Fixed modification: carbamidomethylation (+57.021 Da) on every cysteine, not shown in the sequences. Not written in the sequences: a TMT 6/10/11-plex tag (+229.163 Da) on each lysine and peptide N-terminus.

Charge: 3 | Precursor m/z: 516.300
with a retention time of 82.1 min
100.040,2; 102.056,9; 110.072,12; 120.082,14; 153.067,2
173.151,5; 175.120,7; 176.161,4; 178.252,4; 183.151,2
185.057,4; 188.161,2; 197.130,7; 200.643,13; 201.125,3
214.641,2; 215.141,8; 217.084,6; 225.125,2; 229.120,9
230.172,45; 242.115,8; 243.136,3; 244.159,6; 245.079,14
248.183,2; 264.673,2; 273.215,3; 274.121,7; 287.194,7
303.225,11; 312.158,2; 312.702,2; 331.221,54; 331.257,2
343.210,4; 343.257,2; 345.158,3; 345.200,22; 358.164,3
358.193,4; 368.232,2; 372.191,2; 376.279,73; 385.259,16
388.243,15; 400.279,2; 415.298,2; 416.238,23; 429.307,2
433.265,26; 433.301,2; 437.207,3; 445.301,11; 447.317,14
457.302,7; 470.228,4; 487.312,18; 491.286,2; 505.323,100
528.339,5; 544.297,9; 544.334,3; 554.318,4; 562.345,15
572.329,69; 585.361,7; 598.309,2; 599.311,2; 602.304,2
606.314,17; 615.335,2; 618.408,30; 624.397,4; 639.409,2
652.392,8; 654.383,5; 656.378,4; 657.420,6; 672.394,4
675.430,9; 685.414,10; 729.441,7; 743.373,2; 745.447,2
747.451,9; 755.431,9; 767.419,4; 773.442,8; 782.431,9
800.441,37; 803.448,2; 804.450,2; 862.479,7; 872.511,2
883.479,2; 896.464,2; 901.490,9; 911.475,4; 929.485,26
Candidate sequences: {"TP(ox)QLDELEK": "likely, 70%", "other": "long shot, 30%"}
Observed mass: 1545.878 Da
Fragment matches:
| m/z | ion |
|---|---|
| 376.279 | y1 |
| 505.323 | y2 |
| 618.408 | y3 |
| 747.451 | y4 |
| 862.479 | y5 |
| 331.221 | b1 |
| 572.329 | b3 |
| 685.414 | b4 |
| 800.441 | b5 |
| 929.485 | b6 |
| 487.312 | y2-H2O |
| 244.159 | y2-H2O 2+ |
| 729.441 | y4-H2O |
| 554.318 | b3-H2O |
| 782.431 | b5-H2O |
| 911.475 | b6-H2O |
| 303.225 | a1 |
| 544.334 | a3 |
| 657.420 | a4 |
| 901.490 | a6 |
| 201.125 | internal-LD-CO |
| 215.141 | internal-EL-CO |
| 217.084 | internal-DE-CO |
| 225.125 | internal-EL-H2O |
| 229.120 | internal-LD |
| 242.115 | internal-P(ox)Q |
| 243.136 | internal-EL |
| 245.079 | internal-DE |
| 358.164 | internal-LDE |
| 470.228 | internal-P(ox)QLD |
| 102.056 | immonium E |
| 230.172 | cleaved tag |

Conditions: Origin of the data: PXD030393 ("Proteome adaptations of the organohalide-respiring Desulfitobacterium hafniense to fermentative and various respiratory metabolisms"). The sample was sourced from Desulfitobacterium hafniense DCB-2. Sample details: strain: DCB-2; material: cells; extract: OFF-Gel peptide fraction; fraction: 01. The protein sample was treated with trypsin for digestion. Fragmentation was carried out by HCD, with Orbitrap Fusion Lumos as the instrument.